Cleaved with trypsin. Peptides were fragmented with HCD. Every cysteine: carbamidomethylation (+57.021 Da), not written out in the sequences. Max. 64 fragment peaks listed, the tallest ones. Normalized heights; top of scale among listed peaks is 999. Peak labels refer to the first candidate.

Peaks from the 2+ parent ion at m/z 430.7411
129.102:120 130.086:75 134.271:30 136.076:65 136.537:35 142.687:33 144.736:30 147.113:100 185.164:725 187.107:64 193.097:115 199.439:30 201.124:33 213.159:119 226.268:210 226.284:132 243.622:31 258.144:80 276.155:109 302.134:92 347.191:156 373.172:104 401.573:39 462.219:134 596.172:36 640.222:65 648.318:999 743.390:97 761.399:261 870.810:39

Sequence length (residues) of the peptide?
It has 8 residues.

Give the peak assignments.
m/z 129.102: y1-H2O
m/z 130.086: y1-NH3
m/z 147.113: y1
m/z 185.164: a2
m/z 187.107: internal SV
m/z 201.124: internal LS
m/z 213.159: b2
m/z 258.144: y2-H2O
m/z 276.155: y2
m/z 302.134: internal SVD
m/z 347.191: y3
m/z 373.172: internal SVDA
m/z 462.219: y4
m/z 648.318: y6
m/z 743.390: y7-H2O
m/z 761.399: y7

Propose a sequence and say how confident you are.
VLSVDAEK
Confidence: 0.99

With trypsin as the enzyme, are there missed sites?
None.